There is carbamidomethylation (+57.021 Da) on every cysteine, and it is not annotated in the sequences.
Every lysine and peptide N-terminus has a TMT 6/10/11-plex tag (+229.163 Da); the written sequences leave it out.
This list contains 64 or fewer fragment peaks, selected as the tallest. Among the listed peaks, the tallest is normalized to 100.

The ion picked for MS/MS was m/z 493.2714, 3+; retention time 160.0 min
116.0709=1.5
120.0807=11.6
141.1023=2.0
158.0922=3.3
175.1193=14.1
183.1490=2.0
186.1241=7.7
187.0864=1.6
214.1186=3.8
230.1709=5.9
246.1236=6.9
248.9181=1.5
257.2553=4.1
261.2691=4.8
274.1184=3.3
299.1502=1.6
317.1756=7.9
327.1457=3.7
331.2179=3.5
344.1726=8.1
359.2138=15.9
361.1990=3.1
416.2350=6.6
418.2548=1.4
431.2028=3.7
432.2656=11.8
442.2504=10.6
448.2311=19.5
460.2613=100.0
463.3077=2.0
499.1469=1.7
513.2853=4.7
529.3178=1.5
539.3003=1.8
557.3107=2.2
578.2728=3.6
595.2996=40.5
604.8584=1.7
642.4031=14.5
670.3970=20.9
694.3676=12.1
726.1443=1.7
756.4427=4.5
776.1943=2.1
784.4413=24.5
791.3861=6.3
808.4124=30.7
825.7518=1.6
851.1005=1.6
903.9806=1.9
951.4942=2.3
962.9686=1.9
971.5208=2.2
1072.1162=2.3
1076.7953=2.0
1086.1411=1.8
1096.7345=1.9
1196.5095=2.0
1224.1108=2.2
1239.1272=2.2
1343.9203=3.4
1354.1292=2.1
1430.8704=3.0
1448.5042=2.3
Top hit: ETPINVFSWR, 99%
Mods: only the fixed ones
Formula: C66[13C]4H105N16[15N]O18
Monoisotopic mass: 1476.7928 Da
Backbone bonds with an ion: 9 of 9
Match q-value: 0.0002
Observed mass: 1476.792 Da
Stretches of unproven order: none
Annotation: 120.0807 F immonium, 158.0922 y1-NH3+, 175.1193 y1+, 186.1241 internal NV-CO, 214.1186 internal NV, 230.1709 intact tag, 246.1236 internal SW-CO, 274.1184 internal SW, 331.2179 a1+, 344.1726 y2-NH3+, 359.2138 b1+, 361.1990 y2+, 431.2028 y3-NH3+, 432.2656 a2+, 442.2504 b2-H2O+, 448.2311 y3+, 460.2613 b2+, 529.3178 a3+, 539.3003 b3-H2O+, 557.3107 b3+, 578.2728 y4-NH3+, 595.2996 y4+, 642.4031 a4+, 670.3970 b4+, 694.3676 y5+, 756.4427 a5+, 784.4413 b5+, 791.3861 y6-NH3+, 808.4124 y6+

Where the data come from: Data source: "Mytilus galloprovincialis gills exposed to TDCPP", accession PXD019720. Source species: Mytilus galloprovincialis. Protease for the digest: trypsin. The instrument was LTQ Orbitrap Elite.